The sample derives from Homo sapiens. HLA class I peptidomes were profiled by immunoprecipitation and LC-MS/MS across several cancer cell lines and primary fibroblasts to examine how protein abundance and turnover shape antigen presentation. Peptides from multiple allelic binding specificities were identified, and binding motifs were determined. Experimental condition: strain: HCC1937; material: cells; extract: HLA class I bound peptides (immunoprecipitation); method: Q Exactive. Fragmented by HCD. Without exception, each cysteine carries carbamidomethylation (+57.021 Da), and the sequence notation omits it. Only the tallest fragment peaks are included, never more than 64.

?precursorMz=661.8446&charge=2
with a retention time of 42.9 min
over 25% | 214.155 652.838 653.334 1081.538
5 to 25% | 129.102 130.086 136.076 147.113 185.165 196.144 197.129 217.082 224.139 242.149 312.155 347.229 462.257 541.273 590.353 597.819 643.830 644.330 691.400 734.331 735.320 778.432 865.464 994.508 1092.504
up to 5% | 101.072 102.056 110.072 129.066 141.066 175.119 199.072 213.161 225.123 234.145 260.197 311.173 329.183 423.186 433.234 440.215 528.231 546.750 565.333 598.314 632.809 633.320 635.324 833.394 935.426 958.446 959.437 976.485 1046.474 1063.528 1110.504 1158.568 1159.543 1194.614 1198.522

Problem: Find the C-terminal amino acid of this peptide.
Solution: K, lysine.

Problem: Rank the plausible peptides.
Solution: QLSESSTKDSLK
How sure: almost certain, 99%

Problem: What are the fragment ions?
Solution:
y1: 147.113
y2: 260.197
y3: 347.229
y4: 462.257
y5: 590.353
y6: 691.400
y7: 778.432
y8: 865.464
y8 2+: 433.234
y9: 994.508
y10: 1081.538
y10 2+: 541.273
y11: 1194.614
y11 2+: 597.819
b2: 242.149
b3: 329.183
y1-H2O: 129.102
y1-NH3: 130.086
y10-H2O: 1063.528
b2-H2O: 224.139
b2-NH3: 225.123
b3-H2O: 311.173
b3-NH3: 312.155
b4-H2O: 440.215
b5-NH3: 528.231
b9-H2O: 958.446
b9-NH3: 959.437
b10-NH3: 1046.474
b11-H2O: 1158.568
b11-NH3: 1159.543
a1: 101.072
a2: 214.155
precursor-H2O 2+: 652.838
precursor-NH3 2+: 653.334
internal SE-H2O: 199.072
internal SE: 217.082
Imm-E: 102.056

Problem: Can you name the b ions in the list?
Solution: b2 and b3.